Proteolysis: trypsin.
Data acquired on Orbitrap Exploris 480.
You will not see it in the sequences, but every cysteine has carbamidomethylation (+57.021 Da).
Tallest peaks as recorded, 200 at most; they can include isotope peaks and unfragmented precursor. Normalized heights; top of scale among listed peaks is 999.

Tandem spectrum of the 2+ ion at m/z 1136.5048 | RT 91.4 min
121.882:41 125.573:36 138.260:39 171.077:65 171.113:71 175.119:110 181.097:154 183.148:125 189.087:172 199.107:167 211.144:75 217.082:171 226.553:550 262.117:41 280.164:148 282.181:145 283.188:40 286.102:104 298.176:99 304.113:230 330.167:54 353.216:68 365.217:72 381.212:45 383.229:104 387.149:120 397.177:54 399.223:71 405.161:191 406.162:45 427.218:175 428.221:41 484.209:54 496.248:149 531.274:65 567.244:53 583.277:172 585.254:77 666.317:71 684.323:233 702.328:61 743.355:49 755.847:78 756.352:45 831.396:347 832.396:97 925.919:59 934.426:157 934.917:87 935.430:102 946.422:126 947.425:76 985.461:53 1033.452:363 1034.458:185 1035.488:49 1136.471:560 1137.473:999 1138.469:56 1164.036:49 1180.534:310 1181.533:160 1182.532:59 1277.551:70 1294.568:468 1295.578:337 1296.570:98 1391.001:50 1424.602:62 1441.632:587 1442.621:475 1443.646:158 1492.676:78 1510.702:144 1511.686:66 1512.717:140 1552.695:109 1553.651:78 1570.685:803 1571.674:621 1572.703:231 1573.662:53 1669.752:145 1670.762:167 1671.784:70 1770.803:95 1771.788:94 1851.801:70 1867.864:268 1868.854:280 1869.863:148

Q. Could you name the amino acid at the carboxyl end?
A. Arginine, i.e. R.

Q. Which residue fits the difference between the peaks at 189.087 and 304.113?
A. The residue matching the gap of 115.026 is aspartate (D), residue mass 115.027.

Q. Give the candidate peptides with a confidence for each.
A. TSDTPTVEFNFSDFTSGTYR, 99%

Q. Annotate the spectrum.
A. {"171.077": "b2-H2O", "171.113": "int(TP-CO)", "175.119": "y1", "181.097": "int(TP-H2O)", "189.087": "b2", "199.107": "int(TP)", "217.082": "int(DT)", "262.117": "int(FN)", "280.164": "int(PTV-H2O)", "286.102": "b3-H2O", "298.176": "int(PTV)", "304.113": "b3", "330.167": "int(TVE)", "387.149": "b4-H2O", "399.223": "int(TPTV)", "405.161": "b4", "406.162": "b4 M+1", "427.218": "int(PTVE)", "428.221": "int(PTVE) M+1", "484.209": "b5-H2O", "496.248": "y4", "583.277": "y5", "585.254": "b6-H2O", "666.317": "y6-H2O", "684.323": "y6", "702.328": "b7", "831.396": "y7", "832.396": "y7 M+1", "925.919": "y16-NH3^2", "934.426": "y16^2", "946.422": "y8", "947.425": "y8 M+1", "1033.452": "y9", "1034.458": "y9 M+1", "1180.534": "y10", "1181.533": "y10 M+1", "1182.532": "y10 M+2", "1277.551": "y11-NH3", "1294.568": "y11", "1295.578": "y11 M+1", "1296.570": "y11 M+2", "1424.602": "b13-NH3", "1441.632": "b13", "1552.695": "y13-H2O", "1553.651": "y13-NH3", "1570.685": "y13", "1669.752": "y14", "1670.762": "y14 M+1", "1770.803": "y15", "1867.864": "y16", "1868.854": "y16 M+1", "1869.863": "y16 M+2"}

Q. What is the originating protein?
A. Uncharacterized protein (Ferpe_1343, H9UD27), residues 715 to 734.

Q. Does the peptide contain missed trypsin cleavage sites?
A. No.